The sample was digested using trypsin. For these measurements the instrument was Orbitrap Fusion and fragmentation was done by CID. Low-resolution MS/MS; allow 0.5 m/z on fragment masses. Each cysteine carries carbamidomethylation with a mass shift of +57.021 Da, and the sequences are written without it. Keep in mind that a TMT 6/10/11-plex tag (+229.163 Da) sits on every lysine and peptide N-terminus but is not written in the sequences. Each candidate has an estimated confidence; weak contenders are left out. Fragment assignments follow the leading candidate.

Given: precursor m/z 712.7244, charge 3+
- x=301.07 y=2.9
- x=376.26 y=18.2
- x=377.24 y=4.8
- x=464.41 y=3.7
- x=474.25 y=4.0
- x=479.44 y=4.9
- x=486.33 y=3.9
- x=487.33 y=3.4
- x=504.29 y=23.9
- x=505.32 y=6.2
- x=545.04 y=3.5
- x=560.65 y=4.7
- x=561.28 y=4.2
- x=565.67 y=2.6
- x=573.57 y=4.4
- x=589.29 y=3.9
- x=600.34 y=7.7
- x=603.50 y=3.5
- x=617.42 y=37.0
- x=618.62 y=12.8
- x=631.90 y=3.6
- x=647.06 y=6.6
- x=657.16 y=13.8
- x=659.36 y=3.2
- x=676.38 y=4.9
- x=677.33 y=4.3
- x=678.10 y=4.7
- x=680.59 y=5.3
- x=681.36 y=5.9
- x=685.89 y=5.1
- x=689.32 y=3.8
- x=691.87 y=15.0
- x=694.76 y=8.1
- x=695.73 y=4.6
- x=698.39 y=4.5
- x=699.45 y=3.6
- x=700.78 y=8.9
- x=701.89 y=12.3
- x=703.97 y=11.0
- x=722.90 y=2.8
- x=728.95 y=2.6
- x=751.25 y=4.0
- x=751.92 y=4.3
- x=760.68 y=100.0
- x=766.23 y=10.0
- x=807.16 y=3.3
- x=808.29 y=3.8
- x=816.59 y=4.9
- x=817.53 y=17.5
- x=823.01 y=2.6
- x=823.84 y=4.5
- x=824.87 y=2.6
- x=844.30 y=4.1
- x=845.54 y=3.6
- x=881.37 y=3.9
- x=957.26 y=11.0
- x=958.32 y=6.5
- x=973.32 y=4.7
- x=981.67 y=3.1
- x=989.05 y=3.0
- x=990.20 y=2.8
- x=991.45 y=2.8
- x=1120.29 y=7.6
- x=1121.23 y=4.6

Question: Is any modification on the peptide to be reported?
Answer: Nope.

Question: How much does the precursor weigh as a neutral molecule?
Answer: Using (m/z − 1.00728) × 3, the mass is 2135.151 Da.

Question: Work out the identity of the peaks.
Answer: y1 (376.26), y2 (504.29), y3 (617.42), b11++ (760.68), y2-H2O (486.33), b10-H2O++ (701.89), y1 13C (377.24), y2 13C (505.32)

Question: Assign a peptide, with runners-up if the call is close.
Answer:
  QLEEDLYDGQVLQK 99%

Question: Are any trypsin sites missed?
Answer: No site was missed.

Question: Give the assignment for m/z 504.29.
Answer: The ion observed at m/z 504.29 is y2. It represents the last 2 residues (QK), charge 1+.

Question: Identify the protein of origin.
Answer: Beta-parvin (PARVB, Q9HBI1), residues 110 to 123.

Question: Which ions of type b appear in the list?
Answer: b11.